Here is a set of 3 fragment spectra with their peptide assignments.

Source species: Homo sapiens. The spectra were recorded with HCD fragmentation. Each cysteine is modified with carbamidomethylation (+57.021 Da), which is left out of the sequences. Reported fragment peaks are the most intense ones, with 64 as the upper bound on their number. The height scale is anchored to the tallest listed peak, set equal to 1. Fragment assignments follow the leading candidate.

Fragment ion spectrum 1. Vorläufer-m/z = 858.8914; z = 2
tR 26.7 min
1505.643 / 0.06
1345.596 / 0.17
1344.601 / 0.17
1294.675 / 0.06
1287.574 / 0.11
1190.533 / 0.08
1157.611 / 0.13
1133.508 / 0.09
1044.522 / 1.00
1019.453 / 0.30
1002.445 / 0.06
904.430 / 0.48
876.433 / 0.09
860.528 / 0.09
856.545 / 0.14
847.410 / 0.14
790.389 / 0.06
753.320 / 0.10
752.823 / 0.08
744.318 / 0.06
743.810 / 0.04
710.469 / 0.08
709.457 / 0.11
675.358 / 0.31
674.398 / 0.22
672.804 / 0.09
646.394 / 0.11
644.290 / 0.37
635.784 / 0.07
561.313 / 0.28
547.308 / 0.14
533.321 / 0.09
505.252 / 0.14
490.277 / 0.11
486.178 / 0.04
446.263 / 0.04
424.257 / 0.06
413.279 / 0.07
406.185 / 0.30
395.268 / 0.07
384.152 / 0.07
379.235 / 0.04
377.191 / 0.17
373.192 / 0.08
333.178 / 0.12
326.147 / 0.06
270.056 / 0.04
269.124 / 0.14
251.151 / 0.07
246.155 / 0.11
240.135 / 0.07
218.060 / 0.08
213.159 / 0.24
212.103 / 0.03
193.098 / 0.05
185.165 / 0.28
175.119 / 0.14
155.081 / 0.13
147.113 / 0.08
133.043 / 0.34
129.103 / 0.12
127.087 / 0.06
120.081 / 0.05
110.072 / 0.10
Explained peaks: 175.119 is y(1), 246.155 is y(2), 406.185 is y(3), 505.252 is y(4), 675.358 is y(6), 790.389 is y(7), 847.410 is y(8), 904.430 is y(9), 1019.453 is y(10), 1133.508 is y(11), 1190.533 is y(12), 1287.574 is y(13), 644.290 is y(13)²⁺, 1344.601 is y(14), 672.804 is y(14)²⁺, 752.823 is y(15)²⁺, 213.159 is b(2), 373.192 is b(3), 1002.445 is y(10)-NH3, 635.784 is y(13)-NH3²⁺, 743.810 is y(15)-H2O²⁺, 744.318 is y(15)-NH3²⁺, 185.165 is a(2), 127.087 is int(GP-CO), 155.081 is int(GP), 212.103 is int(GPG), 218.060 is int(CG), 269.124 is int(PGN), 326.147 is int(GPGN), 384.152 is int(PGNN(+0.98)), 133.043 is imm(C(cam)), 753.320 is y(15)²⁺ iso1, 1345.596 is y(14) iso1
Sequence: VICGPGNN(+0.98)GGDGLVCAR, 0.99
Bonds covered: 14 of 16; Observed mass: 1715.768 Da; Residues whose order the peaks leave open: V1-I2, G12-L13

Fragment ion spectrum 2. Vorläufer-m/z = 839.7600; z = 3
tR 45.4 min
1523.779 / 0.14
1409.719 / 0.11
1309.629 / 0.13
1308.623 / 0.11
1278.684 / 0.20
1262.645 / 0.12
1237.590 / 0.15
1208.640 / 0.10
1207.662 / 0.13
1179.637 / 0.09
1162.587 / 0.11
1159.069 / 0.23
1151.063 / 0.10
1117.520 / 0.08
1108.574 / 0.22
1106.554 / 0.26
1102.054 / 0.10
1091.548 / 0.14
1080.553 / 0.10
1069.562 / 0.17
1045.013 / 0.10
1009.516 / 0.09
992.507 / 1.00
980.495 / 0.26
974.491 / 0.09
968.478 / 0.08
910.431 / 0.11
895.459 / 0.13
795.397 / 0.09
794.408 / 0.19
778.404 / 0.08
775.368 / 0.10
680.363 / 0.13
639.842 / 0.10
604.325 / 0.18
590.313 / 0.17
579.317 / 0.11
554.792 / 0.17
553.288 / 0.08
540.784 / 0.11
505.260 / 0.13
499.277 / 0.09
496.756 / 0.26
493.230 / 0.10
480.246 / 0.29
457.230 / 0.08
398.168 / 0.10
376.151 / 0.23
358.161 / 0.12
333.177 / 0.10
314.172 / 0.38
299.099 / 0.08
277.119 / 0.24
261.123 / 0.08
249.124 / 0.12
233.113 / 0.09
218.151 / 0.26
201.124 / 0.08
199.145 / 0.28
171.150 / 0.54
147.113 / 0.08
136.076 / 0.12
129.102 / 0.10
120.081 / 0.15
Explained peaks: 147.113 is y(1), 218.151 is y(2), 333.177 is y(3), 480.246 is y(4), 579.317 is y(5), 680.363 is y(6), 794.408 is y(7), 895.459 is y(8), 992.507 is y(9), 496.756 is y(9)²⁺, 1106.554 is y(10), 1237.590 is y(11), 1308.623 is y(12), 129.102 is y(1)-H2O, 201.124 is y(2)-NH3, 974.491 is y(9)-H2O, 120.081 is imm(F), 1309.629 is y(12) iso1
Sequence: (+43.01)-RLIGDAAKNQVAMNPTNTVFDAK, 0.85 or none of these, 0.15
Bonds covered: 12 of 22; Observed mass: 2516.258 Da; Residues whose order the peaks leave open: R1-V11

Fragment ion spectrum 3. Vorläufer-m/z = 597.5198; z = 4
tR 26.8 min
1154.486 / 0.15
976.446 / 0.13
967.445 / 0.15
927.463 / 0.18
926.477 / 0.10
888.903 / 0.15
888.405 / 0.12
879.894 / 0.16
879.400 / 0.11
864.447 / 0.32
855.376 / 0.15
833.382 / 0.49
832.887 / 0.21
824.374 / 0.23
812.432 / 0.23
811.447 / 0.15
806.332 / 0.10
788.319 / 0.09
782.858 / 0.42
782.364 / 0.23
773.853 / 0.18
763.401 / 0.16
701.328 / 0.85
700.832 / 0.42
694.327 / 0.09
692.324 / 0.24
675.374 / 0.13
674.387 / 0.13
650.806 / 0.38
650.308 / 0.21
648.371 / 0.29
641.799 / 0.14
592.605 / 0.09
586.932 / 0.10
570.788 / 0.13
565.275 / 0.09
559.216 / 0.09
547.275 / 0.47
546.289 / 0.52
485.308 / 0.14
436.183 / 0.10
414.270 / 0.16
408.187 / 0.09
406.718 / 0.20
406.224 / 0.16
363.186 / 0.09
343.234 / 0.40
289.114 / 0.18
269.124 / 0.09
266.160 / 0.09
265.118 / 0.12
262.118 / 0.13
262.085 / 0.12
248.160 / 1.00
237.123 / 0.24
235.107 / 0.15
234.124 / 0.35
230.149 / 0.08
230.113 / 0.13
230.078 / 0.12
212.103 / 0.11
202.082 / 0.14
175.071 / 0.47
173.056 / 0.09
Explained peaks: 248.160 is y(2), 363.186 is y(3), 547.275 is y(5), 675.374 is y(6), 812.432 is y(7), 406.718 is y(7)²⁺, 927.463 is y(8), 570.788 is y(10)²⁺, 650.806 is y(11)²⁺, 701.328 is y(12)²⁺, 782.858 is y(13)²⁺, 833.382 is y(14)²⁺, 976.446 is y(17)²⁺, 175.071 is b(2), 289.114 is b(3), 436.183 is b(4), 230.149 is y(2)-H2O, 641.799 is y(11)-H2O²⁺, 692.324 is y(12)-H2O²⁺, 773.853 is y(13)-H2O²⁺, 824.374 is y(14)-H2O²⁺, 888.405 is y(15)-H2O²⁺, 888.903 is y(15)-NH3²⁺, 967.445 is y(17)-H2O²⁺, 806.332 is b(8)-NH3, 408.187 is a(4), 202.082 is int(SN), 212.103 is int(TQ-H2O), 230.113 is int(TQ), 234.124 is int(NF-CO), 237.123 is int(TY-CO), 262.085 is int(TC), 262.118 is int(NF), 265.118 is int(TY), 266.160 is int(HK)
Sequence: SSNFGTQTYTCNVDHKPSN(+0.98)TK, 0.85 or SSNFGTQTYTCN(+0.98)VDHKPSNTK, 0.10
Bonds covered: 14 of 20; Observed mass: 2386.050 Da; Residues whose order the peaks leave open: G5-Q7, N12-V13, P17-S18, T20-K21